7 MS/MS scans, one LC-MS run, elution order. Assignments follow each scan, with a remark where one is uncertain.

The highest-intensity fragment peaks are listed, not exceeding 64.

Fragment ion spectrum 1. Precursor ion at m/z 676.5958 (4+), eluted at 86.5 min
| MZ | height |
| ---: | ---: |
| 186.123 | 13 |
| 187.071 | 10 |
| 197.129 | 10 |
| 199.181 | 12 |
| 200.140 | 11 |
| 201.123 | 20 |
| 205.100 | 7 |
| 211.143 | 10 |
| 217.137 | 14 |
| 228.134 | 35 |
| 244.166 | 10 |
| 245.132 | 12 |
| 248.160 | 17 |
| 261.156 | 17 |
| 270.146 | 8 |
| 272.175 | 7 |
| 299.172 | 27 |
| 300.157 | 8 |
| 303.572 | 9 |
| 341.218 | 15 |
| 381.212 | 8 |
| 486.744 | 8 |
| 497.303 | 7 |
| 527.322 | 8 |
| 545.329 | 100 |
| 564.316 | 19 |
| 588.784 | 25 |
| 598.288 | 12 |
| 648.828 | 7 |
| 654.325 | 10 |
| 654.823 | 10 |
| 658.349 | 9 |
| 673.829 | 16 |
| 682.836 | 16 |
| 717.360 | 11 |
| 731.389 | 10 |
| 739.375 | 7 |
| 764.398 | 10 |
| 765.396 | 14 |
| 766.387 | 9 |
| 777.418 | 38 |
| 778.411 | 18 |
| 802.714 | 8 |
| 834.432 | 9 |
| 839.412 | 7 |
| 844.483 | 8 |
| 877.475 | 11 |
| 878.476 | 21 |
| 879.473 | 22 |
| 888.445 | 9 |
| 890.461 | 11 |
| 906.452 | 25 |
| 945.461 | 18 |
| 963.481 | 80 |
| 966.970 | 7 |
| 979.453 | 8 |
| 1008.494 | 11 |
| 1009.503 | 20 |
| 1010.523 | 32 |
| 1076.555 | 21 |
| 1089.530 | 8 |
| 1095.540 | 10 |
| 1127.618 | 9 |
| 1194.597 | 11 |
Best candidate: GLQVVEHAC[+71.0371]SVTSLMLGETMPSITK picked at isotope +1
Confidence in the match: 99%
Cleavages seen: 12 of 24
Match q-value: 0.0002
Annotation: [(248.160, "y2+"), (545.329, "y5+"), (777.418, "y7+"), (906.452, "y8+"), (963.481, "y9+"), (1076.555, "y10+"), (299.172, "b3+"), (497.303, "b5+"), (834.432, "b8+"), (1008.494, "b9+"), (1095.540, "b10+"), (1194.597, "b11+"), (527.322, "y5-H2O+"), (658.349, "y6-H2O+"), (888.445, "y8-H2O+"), (945.461, "y9-H2O+"), (839.412, "y16-NH3++"), (381.212, "b4-NH3+"), (588.784, "b11-H2O++"), (682.836, "b13-H2O++"), (739.375, "b14-H2O++"), (187.071, "int. GE"), (200.140, "int. QV-CO"), (201.123, "int. VT"), (217.137, "int. LM-CO"), (228.134, "int. QV"), (245.132, "int. LM"), (300.157, "int. LGE"), (341.218, "int. LQV"), (1009.503, "b9+ 13C")]

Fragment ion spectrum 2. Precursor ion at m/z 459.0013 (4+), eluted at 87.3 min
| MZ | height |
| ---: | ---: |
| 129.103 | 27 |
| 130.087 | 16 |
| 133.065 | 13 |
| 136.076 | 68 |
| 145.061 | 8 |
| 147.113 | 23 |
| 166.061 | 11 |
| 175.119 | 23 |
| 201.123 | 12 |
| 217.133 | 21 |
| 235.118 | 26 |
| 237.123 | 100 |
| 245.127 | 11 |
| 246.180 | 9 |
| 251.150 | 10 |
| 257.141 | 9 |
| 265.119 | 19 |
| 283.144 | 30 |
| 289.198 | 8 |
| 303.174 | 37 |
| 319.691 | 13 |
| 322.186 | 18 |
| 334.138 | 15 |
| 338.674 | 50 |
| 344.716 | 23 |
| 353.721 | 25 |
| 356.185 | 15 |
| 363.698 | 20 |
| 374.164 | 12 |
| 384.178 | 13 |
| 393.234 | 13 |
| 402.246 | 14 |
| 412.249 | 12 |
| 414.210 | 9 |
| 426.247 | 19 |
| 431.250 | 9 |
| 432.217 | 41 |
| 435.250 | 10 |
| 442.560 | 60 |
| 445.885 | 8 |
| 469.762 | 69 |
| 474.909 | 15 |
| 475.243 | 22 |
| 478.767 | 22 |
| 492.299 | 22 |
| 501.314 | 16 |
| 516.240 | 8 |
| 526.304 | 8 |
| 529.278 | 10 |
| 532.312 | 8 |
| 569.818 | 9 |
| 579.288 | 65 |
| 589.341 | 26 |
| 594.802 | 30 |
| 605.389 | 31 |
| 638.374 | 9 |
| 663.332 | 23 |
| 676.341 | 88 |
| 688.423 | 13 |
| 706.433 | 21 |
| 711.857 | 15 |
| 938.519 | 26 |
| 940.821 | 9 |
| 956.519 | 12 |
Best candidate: VRHVITYSLSPFEQR picked at isotope +1
Confidence in the match: 99%
Cleavages seen: 11 of 14
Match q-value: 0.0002
Annotation: [(175.119, "y1+"), (303.174, "y2+"), (432.217, "y3+"), (579.288, "y4+"), (676.341, "y5+"), (338.674, "y5++"), (393.234, "b3+"), (492.299, "b4+"), (605.389, "b5+"), (706.433, "b6+"), (353.721, "b6++"), (435.250, "b7++"), (956.519, "b8+"), (478.767, "b8++"), (414.210, "y3-H2O+"), (711.857, "y12-NH3++"), (688.423, "b6-H2O+"), (344.716, "b6-H2O++"), (426.247, "b7-H2O++"), (938.519, "b8-H2O+"), (469.762, "b8-H2O++"), (526.304, "b9-H2O++"), (569.818, "b10-H2O++"), (201.123, "int. SL"), (217.133, "int. PF-CO"), (237.123, "int. TY-CO"), (245.127, "int. PF"), (265.119, "int. TY"), (136.076, "Imm-Y")]

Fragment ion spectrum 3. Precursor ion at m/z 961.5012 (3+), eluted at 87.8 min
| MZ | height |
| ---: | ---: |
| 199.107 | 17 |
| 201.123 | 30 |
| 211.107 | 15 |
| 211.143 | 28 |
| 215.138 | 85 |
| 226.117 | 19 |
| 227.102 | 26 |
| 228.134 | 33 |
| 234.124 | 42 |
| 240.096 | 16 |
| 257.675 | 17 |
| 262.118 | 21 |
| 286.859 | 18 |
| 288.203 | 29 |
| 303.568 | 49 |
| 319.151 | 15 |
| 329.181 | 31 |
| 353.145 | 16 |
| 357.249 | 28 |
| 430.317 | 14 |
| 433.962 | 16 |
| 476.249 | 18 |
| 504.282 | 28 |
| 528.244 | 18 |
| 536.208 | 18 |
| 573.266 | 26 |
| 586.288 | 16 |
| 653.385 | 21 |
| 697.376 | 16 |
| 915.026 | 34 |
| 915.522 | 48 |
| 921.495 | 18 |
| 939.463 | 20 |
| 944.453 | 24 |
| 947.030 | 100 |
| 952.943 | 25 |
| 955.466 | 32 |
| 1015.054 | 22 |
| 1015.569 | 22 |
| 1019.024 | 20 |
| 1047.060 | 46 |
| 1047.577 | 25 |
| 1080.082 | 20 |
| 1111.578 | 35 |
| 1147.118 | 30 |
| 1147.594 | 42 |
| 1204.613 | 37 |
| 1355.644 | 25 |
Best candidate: TLNFNAEGE[+14.0157]PELLM[+15.9949]LANWRPAQPLK
Confidence in the match: 35%
Annotation: [(357.249, "y3+"), (947.030, "y16++"), (1047.060, "y18++"), (1111.578, "y19++"), (215.138, "b2+"), (329.181, "b3+"), (476.249, "b4+"), (915.026, "y16-CH4SO++"), (573.266, "b5-NH3+"), (915.522, "y16-CH4SO++ 13C")]

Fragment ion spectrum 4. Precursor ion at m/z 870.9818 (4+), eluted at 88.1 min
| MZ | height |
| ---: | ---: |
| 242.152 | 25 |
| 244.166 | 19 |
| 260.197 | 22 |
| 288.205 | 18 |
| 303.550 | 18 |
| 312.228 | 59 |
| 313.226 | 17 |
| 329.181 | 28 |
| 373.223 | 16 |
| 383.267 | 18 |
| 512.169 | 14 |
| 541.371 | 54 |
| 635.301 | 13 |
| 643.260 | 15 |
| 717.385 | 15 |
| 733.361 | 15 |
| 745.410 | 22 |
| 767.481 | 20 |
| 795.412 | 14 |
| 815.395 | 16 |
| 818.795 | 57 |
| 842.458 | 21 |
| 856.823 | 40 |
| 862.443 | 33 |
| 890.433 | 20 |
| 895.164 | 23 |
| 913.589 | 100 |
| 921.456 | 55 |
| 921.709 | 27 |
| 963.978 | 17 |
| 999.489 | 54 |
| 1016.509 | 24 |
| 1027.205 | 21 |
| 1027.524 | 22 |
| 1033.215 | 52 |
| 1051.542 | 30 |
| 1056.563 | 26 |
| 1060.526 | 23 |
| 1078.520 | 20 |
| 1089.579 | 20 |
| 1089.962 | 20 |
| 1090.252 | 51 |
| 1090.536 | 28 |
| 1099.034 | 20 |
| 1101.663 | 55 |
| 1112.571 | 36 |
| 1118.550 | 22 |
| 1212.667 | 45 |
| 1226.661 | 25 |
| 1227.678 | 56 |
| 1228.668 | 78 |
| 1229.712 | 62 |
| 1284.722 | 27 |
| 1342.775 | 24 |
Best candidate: IVVAGNNEDIPFSRPADLDLIQSTPFKPLALK picked at isotope +2
Confidence in the match: 85%
Cleavages seen: 9 of 31
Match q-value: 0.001
Annotation: [(260.197, "y2+"), (541.371, "y5+"), (913.589, "y8+"), (1101.663, "y10+"), (1229.712, "y11+"), (1227.678, "y22++"), (818.795, "y22+++"), (1056.563, "y29+++"), (1089.579, "y30+++"), (312.228, "b3+"), (383.267, "b4+"), (1060.526, "b20-NH3++"), (329.181, "int. IQS"), (373.223, "int. PFK")]

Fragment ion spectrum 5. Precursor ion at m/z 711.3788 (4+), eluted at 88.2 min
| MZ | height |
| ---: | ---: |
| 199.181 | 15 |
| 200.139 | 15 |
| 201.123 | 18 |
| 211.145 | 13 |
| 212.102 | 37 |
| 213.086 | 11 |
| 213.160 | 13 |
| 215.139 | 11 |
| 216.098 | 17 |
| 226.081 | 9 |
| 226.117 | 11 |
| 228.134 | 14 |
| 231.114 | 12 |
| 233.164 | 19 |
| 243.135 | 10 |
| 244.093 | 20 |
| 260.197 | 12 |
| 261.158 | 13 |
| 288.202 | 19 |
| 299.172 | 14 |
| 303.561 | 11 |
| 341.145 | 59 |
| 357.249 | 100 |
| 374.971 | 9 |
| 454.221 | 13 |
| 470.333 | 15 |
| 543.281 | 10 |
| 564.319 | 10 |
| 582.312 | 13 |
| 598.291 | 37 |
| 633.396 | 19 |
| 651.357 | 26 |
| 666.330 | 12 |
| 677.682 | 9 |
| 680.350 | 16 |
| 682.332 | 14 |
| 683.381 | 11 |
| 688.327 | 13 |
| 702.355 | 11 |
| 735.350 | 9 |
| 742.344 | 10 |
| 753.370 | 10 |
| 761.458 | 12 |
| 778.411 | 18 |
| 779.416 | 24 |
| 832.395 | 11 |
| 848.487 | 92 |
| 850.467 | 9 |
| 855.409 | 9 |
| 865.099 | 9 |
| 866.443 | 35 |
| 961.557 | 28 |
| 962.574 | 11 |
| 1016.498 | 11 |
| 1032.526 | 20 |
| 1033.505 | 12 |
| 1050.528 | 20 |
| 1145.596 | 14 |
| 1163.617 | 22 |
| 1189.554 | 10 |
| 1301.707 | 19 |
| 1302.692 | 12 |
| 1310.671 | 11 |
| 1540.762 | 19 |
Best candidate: IANLMHVSPSLFTEPNEISQYLPIK picked at isotope +1
Confidence in the match: 99%
Cleavages seen: 15 of 24
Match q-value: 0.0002
Annotation: [(260.197, "y2+"), (357.249, "y3+"), (470.333, "y4+"), (633.396, "y5+"), (761.458, "y6+"), (848.487, "y7+"), (961.557, "y8+"), (1301.707, "y11+"), (651.357, "y11++"), (299.172, "b3+"), (680.350, "b6+"), (779.416, "b7+"), (866.443, "b8+"), (1050.528, "b10+"), (1163.617, "b11+"), (582.312, "b11++"), (1310.671, "b12+"), (1540.762, "b14+"), (1032.526, "b10-H2O+"), (1033.505, "b10-NH3+"), (1145.596, "b11-H2O+"), (200.139, "int. NL-CO"), (201.123, "int. SL"), (211.145, "int. LP"), (212.102, "int. PN"), (215.139, "int. EI-CO"), (216.098, "int. SQ"), (226.081, "int. NE-H2O"), (228.134, "int. NL"), (233.164, "int. LF-CO"), (243.135, "int. EI"), (244.093, "int. NE"), (261.158, "int. LF"), (341.145, "int. EPN")]

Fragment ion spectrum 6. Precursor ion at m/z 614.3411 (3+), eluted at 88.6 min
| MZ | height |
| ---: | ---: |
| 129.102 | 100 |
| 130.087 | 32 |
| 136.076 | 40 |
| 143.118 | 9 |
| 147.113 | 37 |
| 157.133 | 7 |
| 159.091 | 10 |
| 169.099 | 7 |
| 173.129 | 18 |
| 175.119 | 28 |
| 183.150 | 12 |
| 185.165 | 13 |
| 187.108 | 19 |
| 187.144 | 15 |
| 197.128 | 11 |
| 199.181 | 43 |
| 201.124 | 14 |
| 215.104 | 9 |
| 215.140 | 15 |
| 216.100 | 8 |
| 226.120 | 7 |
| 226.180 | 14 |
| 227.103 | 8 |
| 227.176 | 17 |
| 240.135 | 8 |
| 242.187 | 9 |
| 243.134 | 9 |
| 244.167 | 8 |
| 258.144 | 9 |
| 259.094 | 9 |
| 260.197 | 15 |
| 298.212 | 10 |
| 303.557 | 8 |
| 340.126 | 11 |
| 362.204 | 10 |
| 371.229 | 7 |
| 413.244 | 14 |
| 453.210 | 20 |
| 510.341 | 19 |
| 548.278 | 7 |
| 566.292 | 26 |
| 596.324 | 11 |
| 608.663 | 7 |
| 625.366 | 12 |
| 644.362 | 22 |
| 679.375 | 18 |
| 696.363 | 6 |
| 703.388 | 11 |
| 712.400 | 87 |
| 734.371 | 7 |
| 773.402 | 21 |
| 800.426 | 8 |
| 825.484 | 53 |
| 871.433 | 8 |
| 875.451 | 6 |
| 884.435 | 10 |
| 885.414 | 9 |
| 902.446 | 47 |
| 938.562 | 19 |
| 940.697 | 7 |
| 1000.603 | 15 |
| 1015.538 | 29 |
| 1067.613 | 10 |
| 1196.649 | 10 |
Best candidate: KLESSVEELISDHLLK picked at isotope +1
Confidence in the match: 99%
Cleavages seen: 12 of 15
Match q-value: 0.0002
Annotation: [(147.113, "y1+"), (260.197, "y2+"), (187.144, "y3++"), (510.341, "y4+"), (625.366, "y5+"), (712.400, "y6+"), (825.484, "y7+"), (413.244, "y7++"), (938.562, "y8+"), (1067.613, "y9+"), (1196.649, "y10+"), (242.187, "b2+"), (371.229, "b3+"), (644.362, "b6+"), (773.402, "b7+"), (902.446, "b8+"), (1015.538, "b9+"), (734.371, "b13++"), (129.102, "y1-H2O+"), (130.087, "y1-NH3+"), (884.435, "b8-H2O+"), (885.414, "b8-NH3+"), (169.099, "int. SV-H2O"), (173.129, "int. IS-CO"), (187.108, "int. SV"), (199.181, "int. LI-CO"), (201.124, "int. IS"), (215.140, "int. LE-CO"), (227.176, "int. LI"), (243.134, "int. LE"), (259.094, "int. EE"), (340.126, "int. SDH"), (453.210, "int. ISDH")]

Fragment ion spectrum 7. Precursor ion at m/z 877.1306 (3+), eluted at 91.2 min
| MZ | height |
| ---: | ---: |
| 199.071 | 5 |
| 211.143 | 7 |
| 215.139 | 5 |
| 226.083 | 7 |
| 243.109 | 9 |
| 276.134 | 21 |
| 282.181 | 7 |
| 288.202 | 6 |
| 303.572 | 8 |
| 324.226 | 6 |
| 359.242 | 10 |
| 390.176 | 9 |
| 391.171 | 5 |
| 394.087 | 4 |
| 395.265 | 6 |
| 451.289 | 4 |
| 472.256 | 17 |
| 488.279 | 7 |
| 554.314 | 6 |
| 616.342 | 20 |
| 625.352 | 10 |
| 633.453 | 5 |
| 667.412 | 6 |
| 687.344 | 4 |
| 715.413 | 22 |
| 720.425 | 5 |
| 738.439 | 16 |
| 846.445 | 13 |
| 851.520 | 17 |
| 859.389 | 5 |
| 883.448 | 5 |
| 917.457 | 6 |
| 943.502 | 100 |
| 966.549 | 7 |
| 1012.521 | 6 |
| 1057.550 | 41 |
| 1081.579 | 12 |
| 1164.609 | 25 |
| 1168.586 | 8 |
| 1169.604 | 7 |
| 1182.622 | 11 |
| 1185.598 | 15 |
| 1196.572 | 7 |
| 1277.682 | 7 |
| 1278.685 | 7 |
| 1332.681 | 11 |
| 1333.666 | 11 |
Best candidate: APLLTEIIDDTIFQNPMVQEAIR picked at isotope +2
Confidence in the match: 99%
Cleavages seen: 19 of 22
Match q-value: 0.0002
Annotation: [(288.202, "y2+"), (359.242, "y3+"), (488.279, "y4+"), (616.342, "y5+"), (715.413, "y6+"), (846.445, "y7+"), (943.502, "y8+"), (472.256, "y8++"), (1057.550, "y9+"), (1185.598, "y10+"), (1332.681, "y11+"), (1278.685, "y22++"), (282.181, "b3+"), (395.265, "b4+"), (625.352, "b6+"), (738.439, "b7+"), (851.520, "b8+"), (966.549, "b9+"), (1081.579, "b10+"), (1182.622, "b11+"), (1168.586, "y10-NH3+"), (720.425, "b7-H2O+"), (1164.609, "b11-H2O+"), (1277.682, "b12-H2O+"), (211.143, "int. PL"), (215.139, "int. LT"), (243.109, "int. QN"), (276.134, "int. FQ"), (324.226, "int. PLL"), (390.176, "int. FQN"), (554.314, "int. PLLTE")]

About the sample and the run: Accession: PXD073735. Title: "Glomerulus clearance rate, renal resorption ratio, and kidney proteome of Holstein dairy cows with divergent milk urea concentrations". The sample analysed here came from Bos taurus. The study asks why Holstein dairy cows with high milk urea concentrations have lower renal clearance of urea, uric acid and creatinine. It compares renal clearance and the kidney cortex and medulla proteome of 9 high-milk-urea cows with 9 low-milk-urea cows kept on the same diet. Experimental condition: strain: German Holstein; material: kidney cortex and medulla; medium: total mixed ration, 15% crude protein. The proteins underwent trypsin digestion. These spectra were measured on Q Exactive HF.